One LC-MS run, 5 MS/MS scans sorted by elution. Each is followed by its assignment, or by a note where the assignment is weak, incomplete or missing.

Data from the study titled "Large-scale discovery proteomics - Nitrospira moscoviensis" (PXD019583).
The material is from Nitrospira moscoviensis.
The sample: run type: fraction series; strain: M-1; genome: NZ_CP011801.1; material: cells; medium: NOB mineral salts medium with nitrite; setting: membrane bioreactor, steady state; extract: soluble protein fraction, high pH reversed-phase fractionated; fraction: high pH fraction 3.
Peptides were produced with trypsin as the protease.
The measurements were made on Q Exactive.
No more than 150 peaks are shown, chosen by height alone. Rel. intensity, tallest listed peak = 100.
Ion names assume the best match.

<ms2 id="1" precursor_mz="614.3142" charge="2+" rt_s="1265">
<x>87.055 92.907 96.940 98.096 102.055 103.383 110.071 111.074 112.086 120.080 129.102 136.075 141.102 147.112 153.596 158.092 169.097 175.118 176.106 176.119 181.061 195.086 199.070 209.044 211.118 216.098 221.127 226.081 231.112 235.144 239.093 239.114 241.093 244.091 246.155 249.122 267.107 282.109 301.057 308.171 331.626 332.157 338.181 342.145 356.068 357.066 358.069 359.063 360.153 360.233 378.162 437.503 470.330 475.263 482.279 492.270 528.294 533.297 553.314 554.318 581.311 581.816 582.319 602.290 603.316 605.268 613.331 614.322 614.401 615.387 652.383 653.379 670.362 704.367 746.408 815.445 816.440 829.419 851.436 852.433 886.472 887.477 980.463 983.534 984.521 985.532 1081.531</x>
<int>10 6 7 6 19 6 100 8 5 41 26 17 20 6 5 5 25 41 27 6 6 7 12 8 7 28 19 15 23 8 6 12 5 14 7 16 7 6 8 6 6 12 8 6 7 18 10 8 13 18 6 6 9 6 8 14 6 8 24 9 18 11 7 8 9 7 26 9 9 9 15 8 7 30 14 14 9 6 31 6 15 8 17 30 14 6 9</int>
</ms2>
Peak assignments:
110.071  imm H
175.118  y(1)+
983.534  y(9)+
216.098  a(2)+
553.314  y(5)+
102.055  imm E
136.075  imm Y
226.081  b(2)-H2O+
652.383  y(6)+
492.270  y(9)++
244.091  b(2)+
815.445  y(7)+
332.157  PAY internal
87.055  a(1)+
554.318  y(5)+ isotope
111.074  imm H isotope
482.279  y(4)+
246.155  y(2)+
176.119  y(1)+ isotope
308.171  VAH internal
112.086  imm R-NH3
158.092  y(1)-NH3+
Best match: NEPAYVAHVAR isolated at M+1 (confident, 99%)

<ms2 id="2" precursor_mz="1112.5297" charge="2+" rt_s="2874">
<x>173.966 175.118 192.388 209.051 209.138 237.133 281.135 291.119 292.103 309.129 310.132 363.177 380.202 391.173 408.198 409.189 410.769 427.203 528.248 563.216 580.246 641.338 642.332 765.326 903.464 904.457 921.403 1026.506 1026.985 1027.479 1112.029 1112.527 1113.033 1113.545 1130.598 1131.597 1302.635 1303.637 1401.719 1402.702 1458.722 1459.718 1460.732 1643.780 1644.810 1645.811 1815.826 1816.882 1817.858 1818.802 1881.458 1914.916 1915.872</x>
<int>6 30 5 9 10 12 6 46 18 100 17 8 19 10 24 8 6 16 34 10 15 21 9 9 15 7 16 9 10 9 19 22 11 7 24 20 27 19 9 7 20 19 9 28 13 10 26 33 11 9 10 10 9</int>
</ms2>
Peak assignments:
309.129  b(3)+
291.119  b(3)-H2O+
528.248  y(4)+
175.118  y(1)+
1643.780  y(15)+
1302.635  y(11)+
1815.826  y(17)+
1130.598  y(9)+
408.198  b(4)+
1112.527  p++ isotope
641.338  y(5)+
1458.722  y(13)+
1131.597  y(9)+ isotope
1112.029  p++
1459.718  y(13)+ isotope
1303.637  y(11)+ isotope
380.202  a(4)+
292.103  b(3)-NH3+
310.132  b(3)+ isotope
427.203  y(3)+
921.403  b(10)+
580.246  b(6)+
903.464  y(7)+
237.133  HV internal
1113.033  p++ 2nd isotope
209.138  HV-CO internal
1914.916  y(18)+
391.173  b(4)-NH3+
563.216  b(6)-NH3+
1460.732  y(13)+ 2nd isotope
1401.719  y(12)+
1915.872  b(19)-H2O+
1026.506  y(19)++
765.326  b(8)+
409.189  y(3)-H2O+
281.135  a(3)+
Best match: GNHVGDGQGVGDNIYVITHDR isolated at M+1 (probable, 95%)

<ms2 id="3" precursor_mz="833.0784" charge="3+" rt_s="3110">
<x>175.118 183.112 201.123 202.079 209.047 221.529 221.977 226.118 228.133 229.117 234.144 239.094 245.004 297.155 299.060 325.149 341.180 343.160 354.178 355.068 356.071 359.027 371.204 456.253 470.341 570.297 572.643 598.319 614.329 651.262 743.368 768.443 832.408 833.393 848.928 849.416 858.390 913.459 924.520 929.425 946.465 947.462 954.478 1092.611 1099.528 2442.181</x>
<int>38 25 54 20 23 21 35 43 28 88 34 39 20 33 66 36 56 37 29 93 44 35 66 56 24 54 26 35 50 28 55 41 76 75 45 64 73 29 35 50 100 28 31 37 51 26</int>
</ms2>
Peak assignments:
229.117  b(2)+
858.390  y(8)+
371.204  y(3)+
456.253  b(4)+
341.180  PDK internal
743.368  y(7)+
201.123  a(2)+
1099.528  y(11)+
929.425  y(9)+
614.329  y(6)+
848.928  y(17)++
226.118  GAP internal
343.160  DLN internal
598.319  PDKGSL internal
234.144  y(2)+
954.478  y(20)-H2O++
354.178  y(3)-NH3+
Best match: IDLNDTGAPDKGSLGLADESGVHSK isolated at M+1 (probable, 90%)

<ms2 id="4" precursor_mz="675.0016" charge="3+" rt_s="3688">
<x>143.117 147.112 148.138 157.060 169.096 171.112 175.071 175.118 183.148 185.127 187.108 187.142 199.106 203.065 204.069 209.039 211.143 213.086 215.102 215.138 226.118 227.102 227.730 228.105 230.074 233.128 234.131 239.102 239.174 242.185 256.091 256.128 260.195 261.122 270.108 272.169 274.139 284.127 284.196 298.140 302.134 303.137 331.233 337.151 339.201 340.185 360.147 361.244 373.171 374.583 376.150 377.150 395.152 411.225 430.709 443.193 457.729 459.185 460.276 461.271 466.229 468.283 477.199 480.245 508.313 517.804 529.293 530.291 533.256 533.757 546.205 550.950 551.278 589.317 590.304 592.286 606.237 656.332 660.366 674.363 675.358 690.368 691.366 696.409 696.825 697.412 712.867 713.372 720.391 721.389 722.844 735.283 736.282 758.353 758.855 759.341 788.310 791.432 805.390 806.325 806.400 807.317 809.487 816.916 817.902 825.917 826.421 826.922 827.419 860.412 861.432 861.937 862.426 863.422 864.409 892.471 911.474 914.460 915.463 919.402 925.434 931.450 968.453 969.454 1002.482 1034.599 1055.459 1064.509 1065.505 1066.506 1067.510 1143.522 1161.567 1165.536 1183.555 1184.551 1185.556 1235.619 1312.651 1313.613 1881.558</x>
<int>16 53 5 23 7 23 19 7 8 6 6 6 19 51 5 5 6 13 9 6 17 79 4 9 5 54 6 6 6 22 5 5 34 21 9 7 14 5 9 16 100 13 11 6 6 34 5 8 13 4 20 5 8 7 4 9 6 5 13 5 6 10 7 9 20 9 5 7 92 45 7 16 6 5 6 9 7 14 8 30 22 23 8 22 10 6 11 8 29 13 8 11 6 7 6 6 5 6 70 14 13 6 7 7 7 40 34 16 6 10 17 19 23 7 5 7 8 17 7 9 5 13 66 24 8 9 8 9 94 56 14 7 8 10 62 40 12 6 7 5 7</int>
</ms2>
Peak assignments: none made
Best match: not identified

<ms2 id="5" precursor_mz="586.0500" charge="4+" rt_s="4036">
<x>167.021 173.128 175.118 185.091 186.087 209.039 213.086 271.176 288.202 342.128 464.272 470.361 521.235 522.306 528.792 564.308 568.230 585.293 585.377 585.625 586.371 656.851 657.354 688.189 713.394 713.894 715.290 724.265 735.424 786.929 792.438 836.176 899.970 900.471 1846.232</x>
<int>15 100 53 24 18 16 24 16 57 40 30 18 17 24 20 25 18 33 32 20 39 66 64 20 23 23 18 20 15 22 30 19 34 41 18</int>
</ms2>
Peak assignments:
173.128  a(2)+
656.851  y(12)++
657.354  y(12)++ isotope
288.202  y(2)+
175.118  y(1)+
900.471  y(16)++ isotope
342.128  PDE internal
899.970  y(16)++
464.272  y(8)++
564.308  y(10)++
185.091  PD-CO internal
213.086  PD internal
713.394  y(13)++
713.894  y(13)++ isotope
786.929  y(14)++
528.792  y(9)++
715.290  PDEPEF internal
186.087  GQ internal
271.176  y(2)-NH3+
Best match: TVPDEPEFIGQAEASRPVEIR isolated at M+1 (probable, 90%)